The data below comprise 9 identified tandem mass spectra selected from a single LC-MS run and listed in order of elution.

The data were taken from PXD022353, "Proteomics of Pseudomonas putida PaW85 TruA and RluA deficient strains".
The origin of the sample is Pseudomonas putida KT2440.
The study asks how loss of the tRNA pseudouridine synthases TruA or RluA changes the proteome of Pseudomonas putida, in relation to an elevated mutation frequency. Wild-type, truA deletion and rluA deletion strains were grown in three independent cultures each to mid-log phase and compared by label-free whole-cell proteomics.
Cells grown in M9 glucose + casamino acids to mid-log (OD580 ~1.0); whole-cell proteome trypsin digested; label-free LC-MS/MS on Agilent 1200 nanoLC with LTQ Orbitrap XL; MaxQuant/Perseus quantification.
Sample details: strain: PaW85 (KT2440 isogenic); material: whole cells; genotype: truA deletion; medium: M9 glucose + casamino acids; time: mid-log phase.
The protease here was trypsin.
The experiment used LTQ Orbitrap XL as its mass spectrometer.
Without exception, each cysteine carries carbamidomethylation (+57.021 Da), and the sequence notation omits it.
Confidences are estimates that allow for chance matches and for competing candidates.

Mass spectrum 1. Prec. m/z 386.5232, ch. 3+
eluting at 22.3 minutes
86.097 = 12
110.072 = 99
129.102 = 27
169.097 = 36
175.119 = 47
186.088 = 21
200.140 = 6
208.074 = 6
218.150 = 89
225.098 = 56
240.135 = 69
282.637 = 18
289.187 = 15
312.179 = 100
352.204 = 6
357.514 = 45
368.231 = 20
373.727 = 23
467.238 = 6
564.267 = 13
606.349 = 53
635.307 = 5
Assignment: SHGQLAHDHR (confidence 0.99)
Backbone bonds with an ion: 6 of 9
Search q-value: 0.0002
Residues whose order the peaks leave open: G3-L5, H7-D8
Identified fragments:
imm. L/I	86.097
imm. H	110.072
y1	175.119
int GQ	186.088
b2	225.098
y4 2+	282.637
y2	312.179
y9 3+	357.514
y8 2+	467.238
y4	564.267
y5	635.307

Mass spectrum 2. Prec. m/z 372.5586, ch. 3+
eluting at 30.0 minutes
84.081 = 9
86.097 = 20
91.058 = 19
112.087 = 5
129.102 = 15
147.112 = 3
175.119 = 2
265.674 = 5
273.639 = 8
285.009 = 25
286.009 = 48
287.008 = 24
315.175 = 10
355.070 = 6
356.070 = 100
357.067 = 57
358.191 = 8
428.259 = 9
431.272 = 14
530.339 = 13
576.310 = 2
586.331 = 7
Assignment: RASISAVQRK (confidence 0.99)
Backbone bonds with an ion: 5 of 9
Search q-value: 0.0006
Residues whose order the peaks leave open: R1-S3, S5-A6, Q8-R9
Identified fragments:
imm. K-NH3	84.081
imm. L/I	86.097
imm. R-NH3	112.087
y1-H2O	129.102
y1	147.112
y4 2+	265.674
b3	315.175
b4	428.259
y3	431.272
y4	530.339
b6	586.331

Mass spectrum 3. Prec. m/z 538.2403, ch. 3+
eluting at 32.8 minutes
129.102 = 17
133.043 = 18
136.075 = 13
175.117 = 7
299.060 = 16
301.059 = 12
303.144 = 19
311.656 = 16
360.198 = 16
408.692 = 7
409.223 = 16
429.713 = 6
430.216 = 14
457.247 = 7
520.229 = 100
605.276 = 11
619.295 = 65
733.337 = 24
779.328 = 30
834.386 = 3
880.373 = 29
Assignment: YRNNGQTCVCANR (confidence 0.99)
Backbone bonds with an ion: 7 of 12
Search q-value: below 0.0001
Residues whose order the peaks leave open: Y1-G5, A11-N12
Identified fragments:
imm. C(cam)	133.043
imm. Y	136.075
y1	175.117
b5 2+	303.144
y3	360.198
b7-H2O 2+	408.692
y4	520.229
b5	605.276
y5	619.295
b6	733.337
y6	779.328
b7	834.386
y7	880.373

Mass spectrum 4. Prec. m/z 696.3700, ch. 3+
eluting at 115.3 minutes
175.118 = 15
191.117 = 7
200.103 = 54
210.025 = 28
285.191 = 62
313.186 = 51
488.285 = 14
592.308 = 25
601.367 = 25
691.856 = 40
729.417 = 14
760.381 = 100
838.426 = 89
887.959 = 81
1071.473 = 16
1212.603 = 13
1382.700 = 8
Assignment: AGAIVGVHGLSSGDHQIALER (confidence 0.99)
Backbone bonds with an ion: 10 of 20
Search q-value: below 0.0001
Residues whose order the peaks leave open: A1-A3, G6-V7, G9-L10, S11-H15, A18-E20
Identified fragments:
y1	175.118
b3	200.103
a4	285.191
b4	313.186
y4	488.285
y5	601.367
y13 2+	691.856
y6	729.417
y14 2+	760.381
y16 2+	838.426
y17 2+	887.959
y11	1212.603
y13	1382.700

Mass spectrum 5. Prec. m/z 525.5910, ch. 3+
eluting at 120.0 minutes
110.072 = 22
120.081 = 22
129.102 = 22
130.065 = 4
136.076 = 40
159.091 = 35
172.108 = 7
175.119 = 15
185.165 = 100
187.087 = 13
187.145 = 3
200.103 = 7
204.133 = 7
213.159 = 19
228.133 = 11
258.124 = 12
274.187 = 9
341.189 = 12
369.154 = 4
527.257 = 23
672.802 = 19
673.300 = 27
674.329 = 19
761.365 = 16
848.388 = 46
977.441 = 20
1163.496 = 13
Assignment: LVQAWESSFGEHGK (confidence 0.99)
Backbone bonds with an ion: 9 of 13
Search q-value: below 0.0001
Residues whose order the peaks leave open: L1-V2, Q3-A4, G10-E11, G13-K14
Identified fragments:
imm. H	110.072
imm. F	120.081
y1-H2O	129.102
imm. W	159.091
int QA-CO	172.108
a2	185.165
int QA	200.103
y2	204.133
b2	213.159
int VQ	228.133
int AW	258.124
y3	341.189
y5	527.257
y12-H2O 2+	672.802
y12-NH3 2+	673.300
y6	674.329
y7	761.365
y8	848.388
y9	977.441
y10	1163.496

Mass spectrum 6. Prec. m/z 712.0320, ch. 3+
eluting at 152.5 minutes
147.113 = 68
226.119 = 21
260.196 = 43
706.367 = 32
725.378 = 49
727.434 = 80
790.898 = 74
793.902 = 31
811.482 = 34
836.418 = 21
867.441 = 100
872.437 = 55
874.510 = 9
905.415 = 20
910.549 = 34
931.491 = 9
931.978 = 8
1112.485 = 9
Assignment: TGNKFERPVTVGYMYMLK (confidence 0.99)
Backbone bonds with an ion: 9 of 17
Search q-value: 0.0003
Residues whose order the peaks leave open: T1-N3, E6-V11, G12-Y13
Identified fragments:
y1	147.113
y2	260.196
b13 2+	725.378
b14 2+	790.898
y13 2+	793.902
y14 2+	867.441
b15 2+	872.437
y7	905.415
y15 2+	931.491

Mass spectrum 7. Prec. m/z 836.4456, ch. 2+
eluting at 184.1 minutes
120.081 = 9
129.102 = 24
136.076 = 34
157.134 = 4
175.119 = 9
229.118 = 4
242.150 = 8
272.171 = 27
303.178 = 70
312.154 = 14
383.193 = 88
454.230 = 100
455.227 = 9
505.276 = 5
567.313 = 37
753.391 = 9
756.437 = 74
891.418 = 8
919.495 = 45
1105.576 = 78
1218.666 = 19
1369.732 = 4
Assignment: (pyro)-QTVAAIWYPIKDQR (confidence 0.99)
Backbone bonds with an ion: 8 of 13
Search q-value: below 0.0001
Residues whose order the peaks leave open: Q1-V3, P9-D12
Identified fragments:
imm. Y	136.076
y1	175.119
int VAA	242.150
y2	303.178
b3	312.154
b4	383.193
b5	454.230
b6	567.313
b7	753.391
y6	756.437
y7	919.495
y8	1105.576
y9	1218.666

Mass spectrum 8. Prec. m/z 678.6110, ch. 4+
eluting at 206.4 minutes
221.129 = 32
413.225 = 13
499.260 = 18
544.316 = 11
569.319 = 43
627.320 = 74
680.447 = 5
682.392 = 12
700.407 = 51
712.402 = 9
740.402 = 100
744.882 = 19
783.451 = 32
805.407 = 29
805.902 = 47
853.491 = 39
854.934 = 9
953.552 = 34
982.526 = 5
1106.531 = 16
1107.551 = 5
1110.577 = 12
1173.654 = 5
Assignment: RNLDQLIEQINNSGYGLTLGVHTR (confidence 0.98)
Backbone bonds with an ion: 13 of 23
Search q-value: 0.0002
Residues whose order the peaks leave open: R1-D4, N11-S13, G14-Y15, G16-L17, G20-V21, H22-R24
Identified fragments:
y3	413.225
b4	499.260
y5	569.319
b5	627.320
y6	682.392
b6	740.402
y14 2+	744.882
y7	783.451
b7	853.491
y9	953.552
b8	982.526
b9	1110.577
y11	1173.654

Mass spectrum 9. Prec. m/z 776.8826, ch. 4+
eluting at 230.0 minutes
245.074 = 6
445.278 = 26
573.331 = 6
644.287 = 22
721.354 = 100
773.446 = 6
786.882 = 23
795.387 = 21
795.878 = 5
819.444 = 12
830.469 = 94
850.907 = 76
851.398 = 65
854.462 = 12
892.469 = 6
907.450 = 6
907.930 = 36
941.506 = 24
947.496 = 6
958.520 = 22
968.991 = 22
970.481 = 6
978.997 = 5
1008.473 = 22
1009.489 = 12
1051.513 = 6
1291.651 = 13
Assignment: ASHDIFGRLESLDMQLSDMQGSLQGQLK (confidence 0.90)
Backbone bonds with an ion: 10 of 27
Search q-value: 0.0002
Residues whose order the peaks leave open: A1-D13, S17-D18, S22-L23, G25-K28
Identified fragments:
y4	445.278
y5	573.331
b13 2+	721.354
y7	773.446
b14 2+	786.882
y8	830.469
b15 2+	850.907
b16 2+	907.450
y9-NH3	941.506
y9	958.520
b18 2+	1008.473
y12	1291.651